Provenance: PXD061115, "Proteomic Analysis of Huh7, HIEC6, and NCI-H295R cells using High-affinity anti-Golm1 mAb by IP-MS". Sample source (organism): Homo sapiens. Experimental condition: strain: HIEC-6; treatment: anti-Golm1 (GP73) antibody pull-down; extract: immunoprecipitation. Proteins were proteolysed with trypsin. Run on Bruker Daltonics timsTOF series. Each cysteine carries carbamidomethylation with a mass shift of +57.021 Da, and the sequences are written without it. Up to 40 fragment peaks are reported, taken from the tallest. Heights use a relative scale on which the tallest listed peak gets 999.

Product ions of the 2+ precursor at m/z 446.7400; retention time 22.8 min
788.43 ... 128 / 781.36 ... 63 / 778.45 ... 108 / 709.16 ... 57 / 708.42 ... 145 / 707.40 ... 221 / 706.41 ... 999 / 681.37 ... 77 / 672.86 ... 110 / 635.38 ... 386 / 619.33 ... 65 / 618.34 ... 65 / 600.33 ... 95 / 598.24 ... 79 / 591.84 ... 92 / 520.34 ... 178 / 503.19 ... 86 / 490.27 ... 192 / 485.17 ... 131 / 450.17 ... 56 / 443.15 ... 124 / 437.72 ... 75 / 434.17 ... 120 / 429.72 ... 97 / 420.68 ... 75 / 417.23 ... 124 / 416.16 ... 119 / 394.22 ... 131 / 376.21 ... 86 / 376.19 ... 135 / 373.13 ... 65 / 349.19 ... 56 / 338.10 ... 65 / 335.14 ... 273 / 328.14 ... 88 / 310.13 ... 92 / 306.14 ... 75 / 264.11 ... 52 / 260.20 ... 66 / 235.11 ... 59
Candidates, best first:
- DAADFLLK (95%)
Chemical formula: C41H65N9O13
Theoretical neutral mass: 891.4702 Da
Precursor mass error: -5.3 ppm
Intensity explained: 36%
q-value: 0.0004
Protein match: Death-associated protein kinase 1 (DAPK1, P53355)
Peak assignments:
y6	706.41
y5	635.38
y4	520.34
DFL internal	376.19
y2	260.20
b4	373.13
y5-17	618.34